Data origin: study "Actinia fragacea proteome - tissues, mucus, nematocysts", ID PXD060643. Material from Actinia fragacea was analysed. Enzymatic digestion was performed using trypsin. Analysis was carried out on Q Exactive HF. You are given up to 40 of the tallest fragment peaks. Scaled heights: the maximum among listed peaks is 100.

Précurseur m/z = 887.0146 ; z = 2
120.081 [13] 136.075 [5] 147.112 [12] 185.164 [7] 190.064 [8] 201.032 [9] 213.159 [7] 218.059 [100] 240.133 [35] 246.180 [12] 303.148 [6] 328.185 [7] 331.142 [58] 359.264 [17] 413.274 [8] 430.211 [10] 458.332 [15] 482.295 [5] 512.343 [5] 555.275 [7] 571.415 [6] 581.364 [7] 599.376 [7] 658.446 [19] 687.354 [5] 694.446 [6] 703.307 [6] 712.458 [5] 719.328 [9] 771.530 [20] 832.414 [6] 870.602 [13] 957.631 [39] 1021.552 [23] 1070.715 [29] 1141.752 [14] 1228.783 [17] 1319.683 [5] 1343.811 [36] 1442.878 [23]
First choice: GC[+57.0215]IVDSALSVLSLVIVK
Confidence: firm, 99%
PTMs: carbamidomethylation on C2
Calculated monoisotopic mass: 1772.0118 Da
Matched intensity: 76%
Bonds covered: 15 of 16
Marked peaks: 147.11 is y1, 246.18 is y2, 359.26 is y3, 458.33 is y4, 571.42 is y5, 658.45 is y6, 771.53 is y7, 870.60 is y8, 957.63 is y9, 1070.72 is y10, 1141.75 is y11, 1228.78 is y12, 1343.81 is y13, 1442.88 is y14, 218.06 is b2, 331.14 is b3, 430.21 is b4, 703.31 is b7, 190.06 is a2, 303.15 is a3, 185.16 is internal IV-28, 213.16 is internal IV, 328.19 is internal IVD, 413.27 is internal LSVL